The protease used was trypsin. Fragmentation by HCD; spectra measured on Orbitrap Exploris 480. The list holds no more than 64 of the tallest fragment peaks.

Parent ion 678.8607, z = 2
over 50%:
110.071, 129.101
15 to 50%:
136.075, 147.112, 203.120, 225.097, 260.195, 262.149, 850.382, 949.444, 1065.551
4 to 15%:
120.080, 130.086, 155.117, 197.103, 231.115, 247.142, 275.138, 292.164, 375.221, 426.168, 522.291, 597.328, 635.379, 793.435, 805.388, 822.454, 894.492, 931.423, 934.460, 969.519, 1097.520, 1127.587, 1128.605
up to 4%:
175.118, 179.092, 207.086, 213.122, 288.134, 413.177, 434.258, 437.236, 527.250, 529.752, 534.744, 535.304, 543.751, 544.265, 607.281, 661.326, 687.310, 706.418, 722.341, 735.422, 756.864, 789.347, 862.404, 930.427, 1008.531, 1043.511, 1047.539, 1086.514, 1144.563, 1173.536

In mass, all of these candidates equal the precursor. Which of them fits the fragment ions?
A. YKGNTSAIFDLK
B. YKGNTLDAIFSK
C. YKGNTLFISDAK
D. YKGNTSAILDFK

YKGNTSAIFDLK, choice A. Ion types: b and y; matched: 14 for A, 7 for B, 7 for C and 11 for D.

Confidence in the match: confident
Ion assignments:
147.112  y1
260.195  y2
375.221  y3
522.291  y4
635.379  y5
706.418  y6
793.435  y7
894.492  y8
1008.531  y9
1065.551  y10
597.328  y11(2+)
292.164  b2
722.341  b7
1097.520  b10
129.101  y1-18
130.086  y1-17
1047.539  y10-18
275.138  b2-17
120.080  F immonium
136.075  Y immonium
Looks chimeric with: HSSNPPLESHVGWVMDSR (3+, m/z 678.98): y1 175.118, b2 225.097, y2 262.149, b4 426.168, y5 607.281, y7 850.382, b8 862.404, y9 1086.514, y10 1173.536